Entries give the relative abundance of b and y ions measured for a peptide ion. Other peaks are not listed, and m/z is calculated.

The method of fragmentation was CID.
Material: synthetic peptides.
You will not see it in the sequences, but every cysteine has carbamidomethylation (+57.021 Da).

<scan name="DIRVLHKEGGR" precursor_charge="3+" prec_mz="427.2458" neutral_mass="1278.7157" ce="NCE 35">
<mz>175.119 229.118 232.140 273.653 289.162 299.190 342.183 367.719 385.219 398.725 418.204 431.767 448.259 484.288 496.288 524.799 526.310 546.299 553.309 597.372 683.358 734.431</mz>
<i>0.092 0.034 0.011 0.747 0.471 0.034 0.356 0.598 0.115 0.207 1.000 0.092 0.115 0.092 0.299 0.023 0.115 0.701 0.080 0.379 0.057 0.782</i>
<annotation>"y1+" "b2+" "y2+" "y5++" "y3+" "b5++" "y6++" "b6++" "b3+" "y7++" "y4+" "b7++" "y8++" "b4+" "b8++" "b9++" "y9++" "y5+" "b10++" "b5+" "y6+" "b6+"</annotation>
</scan>

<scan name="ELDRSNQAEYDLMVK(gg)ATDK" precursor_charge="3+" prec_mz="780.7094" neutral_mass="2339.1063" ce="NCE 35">
<mz>243.134 257.635 262.140 301.151 358.161 363.187 388.219 422.201 434.225 453.739 457.720 510.281 514.262 522.241 567.795 601.294 603.773 649.326 661.286 676.362 713.848 715.337 717.828 749.366 775.431 783.349 813.396 832.883 843.396 870.417 906.471 913.933 914.433 953.952 989.470 991.984 1019.555 1039.994 1043.475 1049.497 1097.508 1106.039 1134.582 1206.539 1297.646 1321.566 1426.688 1434.650 1497.725 1565.690 1664.758</mz>
<i>0.040 0.010 0.090 0.010 0.040 0.140 0.060 0.020 0.290 0.060 0.060 0.100 0.100 0.190 0.070 0.100 0.140 0.210 0.650 1.000 0.110 0.190 0.360 0.180 0.030 0.030 0.030 0.170 0.210 0.050 0.720 0.070 0.220 0.190 0.270 0.140 0.230 0.280 0.440 0.100 0.160 0.080 0.240 0.100 0.130 0.190 0.030 0.090 0.010 0.050 0.050</i>
<annotation>"b2+" "b4++" "y2+" "b5++" "b3+" "y3+" "y6++" "b7++" "y4+" "y7++" "b8++" "y8++" "b4+" "b9++" "y9++" "b5+" "b10++" "y10++" "b11++" "y5+" "y11++" "b6+" "b12++" "y12++" "y6+" "b13++" "y13++" "b14++" "b7+" "y14++" "y7+" "y15++" "b8+" "b15++" "b16++" "y16++" "y8+" "b17++" "b9+" "y17++" "b18++" "y18++" "y9+" "b10+" "y10+" "b11+" "y11+" "b12+" "y12+" "b13+" "b14+"</annotation>
</scan>

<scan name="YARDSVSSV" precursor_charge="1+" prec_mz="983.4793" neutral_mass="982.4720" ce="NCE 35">
<mz>292.150 391.219 506.236 593.278 692.336 749.379 779.368 820.416 866.400</mz>
<i>0.020 0.330 1.000 0.230 0.170 0.380 0.210 0.160 0.780</i>
<annotation>"y3+" "y4+" "b4+" "y6+" "b6+" "y7+" "b7+" "y8+" "b8+"</annotation>
</scan>

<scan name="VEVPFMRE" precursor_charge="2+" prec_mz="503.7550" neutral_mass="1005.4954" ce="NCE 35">
<mz>229.118 304.162 328.187 340.165 389.699 425.239 430.228 435.202 582.270 679.323 703.348 778.392 859.449</mz>
<i>0.550 0.020 0.320 0.070 0.280 0.030 0.040 0.010 0.020 1.000 0.010 0.270 0.010</i>
<annotation>"b2+" "y2+" "b3+" "y5++" "y6++" "b4+" "b7++" "y3+" "y4+" "y5+" "b6+" "y6+" "b7+"</annotation>
</scan>

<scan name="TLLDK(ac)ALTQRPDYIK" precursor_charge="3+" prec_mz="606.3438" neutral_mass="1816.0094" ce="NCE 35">
<mz>215.139 423.260 510.777 567.319 687.891 745.404 797.477 801.946 858.488</mz>
<i>0.050 0.010 0.070 0.030 0.050 0.210 0.010 1.000 0.010</i>
<annotation>"b2+" "y3+" "y8++" "y9++" "y11++" "y12++" "b7+" "y13++" "y14++"</annotation>
</scan>

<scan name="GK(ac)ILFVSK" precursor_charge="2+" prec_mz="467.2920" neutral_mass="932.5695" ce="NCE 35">
<mz>147.113 228.134 234.145 333.213 341.218 438.781 454.302 480.282 593.366 601.371 700.439 706.450 787.471</mz>
<i>0.010 0.540 0.110 0.100 0.400 0.040 0.130 0.250 0.690 0.070 0.140 1.000 0.050</i>
<annotation>"y1+" "b2+" "y2+" "y3+" "b3+" "y7++" "b4+" "y4+" "y5+" "b5+" "b6+" "y6+" "b7+"</annotation>
</scan>

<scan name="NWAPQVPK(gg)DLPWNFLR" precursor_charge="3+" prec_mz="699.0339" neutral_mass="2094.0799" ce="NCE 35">
<mz>288.203 301.130 368.200 372.167 416.727 435.271 469.219 473.269 518.272 549.314 575.786 597.278 632.328 651.851 680.854 735.394 749.912 773.894 793.399 813.941 830.915 832.446 862.468 897.986 904.449 945.531 991.026 1060.557 1263.648 1399.748</mz>
<i>0.010 0.250 0.010 0.270 0.080 0.020 0.020 0.040 0.030 0.050 0.110 0.040 0.060 0.040 0.420 0.040 0.070 0.030 0.020 0.030 0.030 0.240 1.000 0.500 0.010 0.040 0.020 0.030 0.020 0.030</i>
<annotation>"y2+" "b2+" "y5++" "b3+" "y6++" "y3+" "b4+" "y7++" "b8++" "y4+" "b9++" "b5+" "b10++" "y9++" "b11++" "y5+" "y11++" "b12++" "b7+" "y12++" "b13++" "y6+" "y13++" "y14++" "b14++" "y7+" "y15++" "y8+" "b10+" "y10+"</annotation>
</scan>

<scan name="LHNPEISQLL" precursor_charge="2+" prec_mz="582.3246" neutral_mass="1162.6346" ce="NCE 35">
<mz>245.186 251.150 365.193 373.245 460.277 516.777 525.783 573.361 591.289 704.373 791.405 799.456 919.463 1032.547</mz>
<i>0.070 0.020 0.020 0.020 0.370 1.000 0.020 0.190 0.030 0.270 0.030 0.020 0.210 0.030</i>
<annotation>"y2+" "b2+" "b3+" "y3+" "y4+" "b9++" "y9++" "y5+" "b5+" "b6+" "b7+" "y7+" "b8+" "b9+"</annotation>
</scan>